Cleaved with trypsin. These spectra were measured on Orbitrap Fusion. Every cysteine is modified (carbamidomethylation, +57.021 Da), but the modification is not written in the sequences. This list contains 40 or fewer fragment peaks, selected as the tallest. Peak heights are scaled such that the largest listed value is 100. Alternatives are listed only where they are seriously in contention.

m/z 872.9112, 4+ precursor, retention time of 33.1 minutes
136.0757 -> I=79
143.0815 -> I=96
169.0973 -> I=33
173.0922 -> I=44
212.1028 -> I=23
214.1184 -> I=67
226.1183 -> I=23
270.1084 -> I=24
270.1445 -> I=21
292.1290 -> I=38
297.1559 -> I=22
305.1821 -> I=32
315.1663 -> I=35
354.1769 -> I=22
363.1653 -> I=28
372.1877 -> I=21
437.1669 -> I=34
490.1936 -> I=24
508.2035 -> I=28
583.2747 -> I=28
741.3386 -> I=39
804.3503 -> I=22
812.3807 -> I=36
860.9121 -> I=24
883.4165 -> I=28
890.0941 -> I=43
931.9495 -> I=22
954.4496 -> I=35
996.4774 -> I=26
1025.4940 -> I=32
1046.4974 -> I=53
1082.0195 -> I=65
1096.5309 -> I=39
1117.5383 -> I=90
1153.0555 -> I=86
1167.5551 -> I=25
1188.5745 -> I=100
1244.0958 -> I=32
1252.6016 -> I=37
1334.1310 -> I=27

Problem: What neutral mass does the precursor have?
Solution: The expression (m/z − 1.00728) × 4 evaluates to 3487.616 Da.

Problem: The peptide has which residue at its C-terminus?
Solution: K (lysine).

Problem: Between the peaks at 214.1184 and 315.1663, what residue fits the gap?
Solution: The distance between the peaks is 101.0479, which fits the residue mass of threonine (T), 101.0477.

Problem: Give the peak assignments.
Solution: 305.1821 [y(3)+ +ASK], 583.2747 [y(5)+ +YD], 741.3386 [y(7)+ +SA], 812.3807 [y(8)+ +A], 883.4165 [y(9)+ +A], 954.4496 [y(10)+ +A], 1025.4940 [y(11)+ +A], 1096.5309 [y(12)+ +A], 1167.5551 [y(13)+ +A], 860.9121 [y(18)++], 931.9495 [y(20)++ +AA], 1046.4974 [y(22)++ +TQ], 1082.0195 [y(23)++ +A], 1117.5383 [y(24)++ +A], 1153.0555 [y(25)++ +A], 1188.5745 [y(26)++ +A], 1252.6016 [y(27)++ +Q], 1334.1310 [y(28)++ +Y], 143.0815 [b(2)+ +AA], 214.1184 [b(3)+ +A], 315.1663 [b(4)+ +T], 372.1877 [b(5)+ +G], 1244.0958 [y(27)-NH3++], 297.1559 [b(4)-H2O+], 354.1769 [b(5)-H2O+], 804.3503 [b(9)-H2O+], 173.0922 [int(AT)], 292.1290 [int(YQ)], 363.1653 [int(AYQ)], 437.1669 [int(TGYD)], 136.0757 [imm. Y]

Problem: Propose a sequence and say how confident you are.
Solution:
1) AAATGYDTAYQAAAATQAAHAHAHAAAAAASAYDASK (99%)

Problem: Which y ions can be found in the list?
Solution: y3, y5, y7, y8, y9, y10, y11, y12, y13, y18, y20, y22, y23, y24, y25, y26, y27 and y28.